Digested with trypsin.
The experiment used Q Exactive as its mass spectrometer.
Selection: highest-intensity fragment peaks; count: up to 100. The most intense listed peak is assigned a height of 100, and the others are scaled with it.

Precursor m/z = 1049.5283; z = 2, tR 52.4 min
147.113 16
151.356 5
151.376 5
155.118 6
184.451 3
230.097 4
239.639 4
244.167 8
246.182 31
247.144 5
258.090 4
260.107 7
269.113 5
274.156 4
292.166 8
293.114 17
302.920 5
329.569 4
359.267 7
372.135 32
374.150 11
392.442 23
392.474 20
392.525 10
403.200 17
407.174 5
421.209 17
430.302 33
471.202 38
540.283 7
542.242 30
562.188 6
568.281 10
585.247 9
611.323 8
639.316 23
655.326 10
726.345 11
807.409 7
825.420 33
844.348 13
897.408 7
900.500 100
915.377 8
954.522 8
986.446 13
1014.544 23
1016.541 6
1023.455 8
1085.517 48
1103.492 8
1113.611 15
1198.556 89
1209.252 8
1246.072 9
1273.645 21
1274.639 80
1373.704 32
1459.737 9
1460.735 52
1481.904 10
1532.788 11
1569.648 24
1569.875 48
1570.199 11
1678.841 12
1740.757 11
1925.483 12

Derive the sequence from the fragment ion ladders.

Neutral precursor mass: 2097.042 Da, from m/z 1049.5283 at charge 2+.

y series (read from the C-terminus; start 19.018, water plus a proton):
y1 147.113: +128.095 = K
y2 246.182: +99.069 = V
y3 359.267: +113.085 = L/I
y4 430.302: +71.035 = A
y(n) 900.500: +470.198 = an unassigned stretch
y(n) 1014.544: +114.044 = N
y(n) 1113.611: +99.067 = V
y(n) 1273.645: +160.034 = C(+57.02)
y(n) 1459.737: +186.092 = a gap that could be W, or S + V
What remains between the final y ion and the whole peptide (MH+)? 638.31 = an unassigned stretch

b ladder (N-terminus first), start = proton (1.007):
b2 292.166: +291.159 = a gap that could be K + Y
b3 421.209: +129.043 = E
b4 568.281: +147.072 = F
b5 639.316: +71.035 = A
b6 726.345: +87.029 = S
b7 825.420: +99.075 = V
b(n) 1198.556: +373.136 = an unassigned stretch

Sequence with mass gaps: (291.159 Da)EFASVC(+57.02)VN(470.198 Da)ALVK. L stands for leucine or isoleucine, which have the same mass.

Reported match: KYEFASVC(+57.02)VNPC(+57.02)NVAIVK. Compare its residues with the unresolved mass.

291.159: KY, 291.158 by calculation
470.198: PC(+57.02)NV, 470.195 by calculation
The peptide's calculated mass is 2097.039 Da.

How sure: very strong, 99%
Explained peaks: 147.113 (y_1); 246.182 (y_2); 274.156 (b_2-H2O); 292.166 (b_2); 359.267 (y_3); 372.135 (int. NPC(+57.02)); 374.150 (int. C(+57.02)VN); 403.200 (b_3-H2O); 421.209 (b_3); 430.302 (y_4); 471.202 (int. C(+57.02)VNP); 540.283 (a_4); 542.242 (int. PC(+57.02)NVA); 568.281 (b_4); 611.323 (a_5); 639.316 (b_5); 655.326 (int. PC(+57.02)NVAI); 726.345 (b_6); 807.409 (b_7-H2O); 825.420 (b_7); 900.500 (y_8); 1014.544 (y_9); 1113.611 (y_10); 1198.556 (b_10); 1273.645 (y_11); 1459.737 (y_13)